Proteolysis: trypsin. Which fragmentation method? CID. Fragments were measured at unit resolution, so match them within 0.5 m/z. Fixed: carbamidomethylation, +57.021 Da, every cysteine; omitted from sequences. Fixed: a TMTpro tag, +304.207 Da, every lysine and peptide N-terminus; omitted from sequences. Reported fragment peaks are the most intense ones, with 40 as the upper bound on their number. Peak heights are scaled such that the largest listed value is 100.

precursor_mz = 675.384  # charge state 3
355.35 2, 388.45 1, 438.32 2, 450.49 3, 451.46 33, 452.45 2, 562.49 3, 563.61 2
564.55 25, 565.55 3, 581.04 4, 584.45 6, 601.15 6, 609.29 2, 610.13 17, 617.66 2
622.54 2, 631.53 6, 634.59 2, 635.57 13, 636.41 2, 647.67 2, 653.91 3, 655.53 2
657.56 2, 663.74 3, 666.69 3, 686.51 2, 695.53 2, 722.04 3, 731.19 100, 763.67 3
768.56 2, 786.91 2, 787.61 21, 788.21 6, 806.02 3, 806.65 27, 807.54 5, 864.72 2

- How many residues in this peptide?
  Peptide length = 13 residues.

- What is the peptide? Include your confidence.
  {"ADALMPQETQALK": "99%"}

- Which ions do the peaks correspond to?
  - 451.46: y1
- 562.49: b3
- 564.55: y2
- 565.55: y2 M+1
- 581.04: b8(2+)
- 610.13: y8(2+)
- 631.53: b9(2+)
- 635.57: y3
- 636.41: y3 M+1
- 657.56: b4-18
- 722.04: b11-18(2+)
- 731.19: b11(2+)
- 763.67: y4
- 787.61: b12(2+)
- 806.65: b5
- 807.54: b5 M+1

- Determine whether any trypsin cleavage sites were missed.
  No missed cleavages.